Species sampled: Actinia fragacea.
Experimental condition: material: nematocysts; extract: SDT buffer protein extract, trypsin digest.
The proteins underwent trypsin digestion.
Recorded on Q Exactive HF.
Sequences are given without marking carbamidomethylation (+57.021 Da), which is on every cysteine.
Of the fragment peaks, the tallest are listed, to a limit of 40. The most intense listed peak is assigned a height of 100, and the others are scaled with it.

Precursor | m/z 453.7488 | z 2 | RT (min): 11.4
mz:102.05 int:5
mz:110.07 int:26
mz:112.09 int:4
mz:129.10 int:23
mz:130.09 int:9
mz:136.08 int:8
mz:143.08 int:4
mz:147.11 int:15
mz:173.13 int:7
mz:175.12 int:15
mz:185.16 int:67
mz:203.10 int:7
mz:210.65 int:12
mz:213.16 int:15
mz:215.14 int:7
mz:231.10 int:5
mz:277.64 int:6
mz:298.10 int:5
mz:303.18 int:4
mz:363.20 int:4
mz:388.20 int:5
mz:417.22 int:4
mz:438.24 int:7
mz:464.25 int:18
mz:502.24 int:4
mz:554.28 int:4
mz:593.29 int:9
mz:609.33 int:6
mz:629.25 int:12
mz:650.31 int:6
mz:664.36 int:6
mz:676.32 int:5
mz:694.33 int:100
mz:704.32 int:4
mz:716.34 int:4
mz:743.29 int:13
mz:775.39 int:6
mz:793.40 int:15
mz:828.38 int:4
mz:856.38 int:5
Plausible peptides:
#1 IVTETTSR - 99%
Theoretical neutral mass: 905.4818 Da
Backbone bonds with an ion: 6 of 7
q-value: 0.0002
Stretches of unproven order: T6-S7
Ion assignments:
imm. E	102.05
imm. R-NH3	112.09
y1	175.12
a2	185.16
int TT	203.10
b2	213.16
int TE	231.10
y3	363.20
y7-H2O++	388.20
y4	464.25
y5	593.29
y6-H2O	676.32
y6	694.33
y7-H2O	775.39
y7	793.40